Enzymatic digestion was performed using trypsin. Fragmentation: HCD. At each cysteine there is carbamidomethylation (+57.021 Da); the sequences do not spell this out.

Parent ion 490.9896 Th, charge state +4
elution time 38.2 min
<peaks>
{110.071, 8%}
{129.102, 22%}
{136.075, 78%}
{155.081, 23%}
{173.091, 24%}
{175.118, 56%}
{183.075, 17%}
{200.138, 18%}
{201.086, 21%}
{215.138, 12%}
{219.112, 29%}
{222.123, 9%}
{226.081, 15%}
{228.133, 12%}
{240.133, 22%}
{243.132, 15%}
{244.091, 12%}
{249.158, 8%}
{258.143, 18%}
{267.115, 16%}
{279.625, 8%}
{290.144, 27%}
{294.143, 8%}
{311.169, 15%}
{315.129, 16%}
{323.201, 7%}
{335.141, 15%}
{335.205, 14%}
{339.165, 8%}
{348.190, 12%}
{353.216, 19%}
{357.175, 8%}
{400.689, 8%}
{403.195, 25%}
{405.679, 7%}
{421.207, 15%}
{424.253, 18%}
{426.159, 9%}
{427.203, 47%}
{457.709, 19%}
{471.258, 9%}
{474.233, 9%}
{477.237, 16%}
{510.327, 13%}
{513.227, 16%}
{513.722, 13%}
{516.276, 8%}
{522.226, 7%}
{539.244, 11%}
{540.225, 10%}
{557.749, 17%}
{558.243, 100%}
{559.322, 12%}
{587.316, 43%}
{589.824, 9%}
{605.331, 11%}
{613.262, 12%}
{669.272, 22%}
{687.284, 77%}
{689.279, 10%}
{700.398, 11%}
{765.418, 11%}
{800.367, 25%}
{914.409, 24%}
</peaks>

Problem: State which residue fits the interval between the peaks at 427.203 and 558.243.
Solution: The residue mass of methionine (M) is 131.040, which matches the gap of 131.040.

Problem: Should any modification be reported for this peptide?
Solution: No modification to report.

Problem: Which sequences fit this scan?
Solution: {"EKIAYLEAENLEMHDR": "99%"}

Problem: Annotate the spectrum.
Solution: imm. H at 110.07, imm. Y at 136.08, int EA-CO at 173.09, y1 at 175.12, int EA-H2O at 183.08, int NL-CO at 200.14, int EA at 201.09, int LE-CO at 215.14, int EN-H2O at 226.08, int NL at 228.13, b2-H2O at 240.13, int LE at 243.13, int EN at 244.09, b2 at 258.14, y4(2+) at 279.63, y2 at 290.14, int AEN at 315.13, y5-H2O(2+) at 335.14, int ENL-H2O at 339.17, int IAY at 348.19, b3-H2O at 353.22, int ENL at 357.18, y6(2+) at 400.69, b4-H2O at 424.25, y3 at 427.20, y7(2+) at 457.71, y8-H2O(2+) at 513.23, y8(2+) at 522.23, y9(2+) at 557.75, y4 at 558.24, b5-H2O at 587.32, b5 at 605.33, y10-H2O(2+) at 613.26, y5-H2O at 669.27, y5 at 687.28, b6-H2O at 700.40, y6 at 800.37, y7 at 914.41